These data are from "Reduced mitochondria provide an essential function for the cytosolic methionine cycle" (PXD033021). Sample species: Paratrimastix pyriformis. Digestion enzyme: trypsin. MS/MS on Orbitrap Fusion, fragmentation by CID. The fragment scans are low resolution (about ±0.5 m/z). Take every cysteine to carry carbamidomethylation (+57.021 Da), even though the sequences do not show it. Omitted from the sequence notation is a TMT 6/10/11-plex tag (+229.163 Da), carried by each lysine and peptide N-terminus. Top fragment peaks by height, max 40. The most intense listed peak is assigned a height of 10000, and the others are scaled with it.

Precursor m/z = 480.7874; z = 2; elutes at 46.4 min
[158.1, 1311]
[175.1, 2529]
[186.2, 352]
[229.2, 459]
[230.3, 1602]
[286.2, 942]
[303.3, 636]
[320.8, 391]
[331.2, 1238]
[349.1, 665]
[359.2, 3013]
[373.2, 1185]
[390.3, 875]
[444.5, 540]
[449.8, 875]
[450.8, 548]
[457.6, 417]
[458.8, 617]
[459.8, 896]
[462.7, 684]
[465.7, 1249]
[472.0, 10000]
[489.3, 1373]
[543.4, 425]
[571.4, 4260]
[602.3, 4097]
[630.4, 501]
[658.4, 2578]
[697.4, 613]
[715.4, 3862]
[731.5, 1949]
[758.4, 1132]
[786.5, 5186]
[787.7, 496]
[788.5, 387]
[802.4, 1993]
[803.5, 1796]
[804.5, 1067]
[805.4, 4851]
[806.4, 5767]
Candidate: Q[+0.9840]IVSGAR
Conf.: firm, 99%
Theoretical neutral mass: 959.5603 Da
Precursor error: -0.0 ppm
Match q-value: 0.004
Observed mass: 959.560 Da
Ions assigned:
[158.1, 1311] = y(1)-NH3
[175.1, 2529] = y(1)
[186.2, 352] = n/a
[229.2, 459] = y(2)-NH3
[230.3, 1602] = n/a
[286.2, 942] = y(3)-NH3
[303.3, 636] = y(3)
[320.8, 391] = n/a
[331.2, 1238] = a(1)
[349.1, 665] = n/a
[359.2, 3013] = b(1)
[373.2, 1185] = y(4)-NH3
[390.3, 875] = y(4)
[444.5, 540] = a(2)
[449.8, 875] = n/a
[450.8, 548] = n/a
[457.6, 417] = n/a
[458.8, 617] = n/a
[459.8, 896] = n/a
[462.7, 684] = n/a
[465.7, 1249] = n/a
[472.0, 10000] = precursor-H2O²⁺
[489.3, 1373] = y(5)
[543.4, 425] = a(3)
[571.4, 4260] = b(3)
[602.3, 4097] = y(6)
[630.4, 501] = a(4)
[658.4, 2578] = b(4)
[697.4, 613] = b(5)-H2O
[715.4, 3862] = b(5)
[731.5, 1949] = n/a
[758.4, 1132] = n/a
[786.5, 5186] = b(6)
[787.7, 496] = n/a
[788.5, 387] = n/a
[802.4, 1993] = n/a
[803.5, 1796] = n/a
[804.5, 1067] = n/a
[805.4, 4851] = n/a
[806.4, 5767] = n/a